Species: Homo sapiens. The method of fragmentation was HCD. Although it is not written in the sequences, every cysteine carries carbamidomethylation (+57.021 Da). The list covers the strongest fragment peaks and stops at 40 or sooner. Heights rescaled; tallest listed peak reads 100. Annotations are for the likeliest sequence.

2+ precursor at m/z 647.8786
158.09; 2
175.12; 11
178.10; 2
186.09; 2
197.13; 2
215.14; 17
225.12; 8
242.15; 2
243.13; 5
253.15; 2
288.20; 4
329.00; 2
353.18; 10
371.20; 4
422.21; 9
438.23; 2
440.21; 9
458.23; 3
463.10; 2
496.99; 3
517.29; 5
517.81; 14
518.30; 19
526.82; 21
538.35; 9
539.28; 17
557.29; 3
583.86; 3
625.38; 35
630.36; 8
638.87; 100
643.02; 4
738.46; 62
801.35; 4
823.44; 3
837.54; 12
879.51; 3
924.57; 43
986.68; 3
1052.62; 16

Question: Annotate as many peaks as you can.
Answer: 175.12 y1, 288.20 y2, 538.35 y4, 625.38 y5, 738.46 y6, 837.54 y7, 924.57 y8, 1052.62 y9, 526.82 y9++, 243.13 b2, 371.20 b3, 458.23 b4, 557.29 b5, 158.09 y1-NH3, 517.81 y9-H2O++, 518.30 y9-NH3++, 225.12 b2-H2O, 353.18 b3-H2O, 440.21 b4-H2O, 539.28 b5-H2O, 215.14 a2, 638.87 prec-H2O++, 242.15 internal LQ

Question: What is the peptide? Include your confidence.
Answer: ELQSVISHLLR, 0.99